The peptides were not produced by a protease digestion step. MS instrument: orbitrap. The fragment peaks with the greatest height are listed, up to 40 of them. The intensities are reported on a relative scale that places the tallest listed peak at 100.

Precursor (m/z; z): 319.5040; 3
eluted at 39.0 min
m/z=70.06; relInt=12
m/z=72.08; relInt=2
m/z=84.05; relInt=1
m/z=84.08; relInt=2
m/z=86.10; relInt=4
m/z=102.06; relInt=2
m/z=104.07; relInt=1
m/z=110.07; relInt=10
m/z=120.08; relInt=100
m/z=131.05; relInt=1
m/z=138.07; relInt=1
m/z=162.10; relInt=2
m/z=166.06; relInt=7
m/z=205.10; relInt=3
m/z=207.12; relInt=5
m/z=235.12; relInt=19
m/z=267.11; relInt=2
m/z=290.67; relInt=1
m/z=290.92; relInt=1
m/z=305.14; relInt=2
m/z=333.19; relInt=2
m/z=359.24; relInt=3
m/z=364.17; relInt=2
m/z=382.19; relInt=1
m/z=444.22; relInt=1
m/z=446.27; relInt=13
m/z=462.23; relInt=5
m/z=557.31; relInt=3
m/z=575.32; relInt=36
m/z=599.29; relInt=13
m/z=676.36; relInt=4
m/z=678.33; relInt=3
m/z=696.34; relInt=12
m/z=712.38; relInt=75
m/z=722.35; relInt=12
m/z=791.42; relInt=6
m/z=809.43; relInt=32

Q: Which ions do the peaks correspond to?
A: immonium P = 70.06 | immonium E-H2O = 84.05 | immonium L/I = 86.10 | immonium E = 102.06 | immonium H = 110.07 | immonium F = 120.08 | internal PH-CO = 207.12 | internal PH = 235.12 | internal HE = 267.11 | y3 = 359.24 | b3 = 382.19 | internal ESAR = 444.22 | y4 = 446.27 | y5-H2O = 557.31 | y5 = 575.32 | internal PHESAR = 678.33 | y6 = 712.38 | y7-H2O = 791.42 | y7 = 809.43

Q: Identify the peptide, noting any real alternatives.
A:
  FPHESARL - 99%

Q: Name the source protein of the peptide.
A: Superkiller complex protein 3 (SKIC3, Q6PGP7), residues 215 to 222.

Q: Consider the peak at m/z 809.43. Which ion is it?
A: Identity of m/z 809.43: y7 - the last 7 residues (PHESARL), charge 1+.

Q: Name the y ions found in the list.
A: y3, y4, y5, y6 and y7.